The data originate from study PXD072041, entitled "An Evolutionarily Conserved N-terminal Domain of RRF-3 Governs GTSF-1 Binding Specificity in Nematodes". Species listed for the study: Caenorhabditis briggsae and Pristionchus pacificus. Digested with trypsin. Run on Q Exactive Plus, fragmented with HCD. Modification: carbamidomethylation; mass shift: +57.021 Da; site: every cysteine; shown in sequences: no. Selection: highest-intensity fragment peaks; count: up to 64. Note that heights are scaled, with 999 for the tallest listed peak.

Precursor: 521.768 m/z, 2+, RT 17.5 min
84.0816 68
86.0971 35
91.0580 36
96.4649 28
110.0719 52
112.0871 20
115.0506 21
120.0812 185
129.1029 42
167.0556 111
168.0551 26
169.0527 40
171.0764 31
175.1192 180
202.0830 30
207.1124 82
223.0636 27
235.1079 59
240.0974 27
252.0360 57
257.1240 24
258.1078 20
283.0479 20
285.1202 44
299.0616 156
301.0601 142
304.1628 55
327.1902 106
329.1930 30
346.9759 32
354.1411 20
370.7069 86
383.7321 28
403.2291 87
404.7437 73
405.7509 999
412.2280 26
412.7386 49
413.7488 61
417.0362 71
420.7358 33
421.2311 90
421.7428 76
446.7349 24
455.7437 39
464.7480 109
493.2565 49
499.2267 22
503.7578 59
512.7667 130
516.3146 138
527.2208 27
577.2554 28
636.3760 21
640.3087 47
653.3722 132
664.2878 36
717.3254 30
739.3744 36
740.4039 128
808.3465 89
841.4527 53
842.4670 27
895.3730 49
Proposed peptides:
- GGSTSHLVER: firm, 99%
Modified residues: none
Calculated monoisotopic mass: 1041.5203 Da
Share of listed intensity explained: 37%
Bond coverage: 9 of 9
Organism: Pristionchus pacificus
Observed mass: 1041.521 Da
Order not shown by the fragments: none
Annotated peaks: 86.10 = immonium L/I; 110.07 = immonium H; 112.09 = immonium R-17; 115.05 = b2; 175.12 = y1; 202.08 = b3; 285.12 = b4-18; 304.16 = y2; 327.19 = y5^2; 370.71 = y6^2; 403.23 = y3; 412.23 = y7-18^2; 421.23 = y7^2; 455.74 = y8-18^2; 464.75 = y8^2; 493.26 = y9^2; 499.23 = a6; 512.77 = parent-18^2; 516.31 = y4; 527.22 = b6; 640.31 = b7; 653.37 = y5; 739.37 = b8; 740.40 = y6; 841.45 = y7